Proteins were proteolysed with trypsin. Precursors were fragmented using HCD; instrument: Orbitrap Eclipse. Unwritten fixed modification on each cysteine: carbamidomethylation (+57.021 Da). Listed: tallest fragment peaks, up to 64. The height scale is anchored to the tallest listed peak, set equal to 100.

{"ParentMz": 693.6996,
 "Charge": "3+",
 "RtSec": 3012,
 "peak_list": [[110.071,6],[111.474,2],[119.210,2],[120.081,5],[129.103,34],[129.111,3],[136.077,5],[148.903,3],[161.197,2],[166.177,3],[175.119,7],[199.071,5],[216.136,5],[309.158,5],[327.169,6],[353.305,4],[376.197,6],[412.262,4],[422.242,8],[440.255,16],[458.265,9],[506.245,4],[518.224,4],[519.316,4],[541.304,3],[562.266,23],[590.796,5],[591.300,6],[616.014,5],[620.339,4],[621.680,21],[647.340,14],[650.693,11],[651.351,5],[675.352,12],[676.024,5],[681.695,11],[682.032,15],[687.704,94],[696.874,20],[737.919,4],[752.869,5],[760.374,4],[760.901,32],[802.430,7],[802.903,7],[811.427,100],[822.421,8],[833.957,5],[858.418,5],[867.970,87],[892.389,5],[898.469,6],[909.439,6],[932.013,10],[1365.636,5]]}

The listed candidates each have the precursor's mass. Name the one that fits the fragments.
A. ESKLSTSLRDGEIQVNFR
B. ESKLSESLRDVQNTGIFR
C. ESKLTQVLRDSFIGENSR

C
Compare the matched b and y ions: 6 for A, 5 for B and 14 for C.

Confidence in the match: almost certain, 99%
Interpreted peaks: F immonium at 120.081; y1+ at 175.119; b2-H2O+ at 199.071; int. SK at 216.136; b3-H2O+ at 327.169; y3+ at 376.197; b4-H2O+ at 440.255; b4+ at 458.265; int. RDSF at 506.245; b9-H2O++ at 519.316; b5-H2O+ at 541.304; y5+ at 562.266; y10++ at 590.796; y10++ 13C at 591.300; b11-H2O++ at 620.339; y16+++ at 621.680; y11++ at 647.340; y17+++ at 650.693; y6+ at 675.352; precursor-H2O+++ at 687.704; y12++ at 696.874; y13++ at 760.901; y14-H2O++ at 802.430; y14-NH3++ at 802.903; y14++ at 811.427; y7+ at 822.421; y15++ at 867.970; y8+ at 909.439; y16++ at 932.013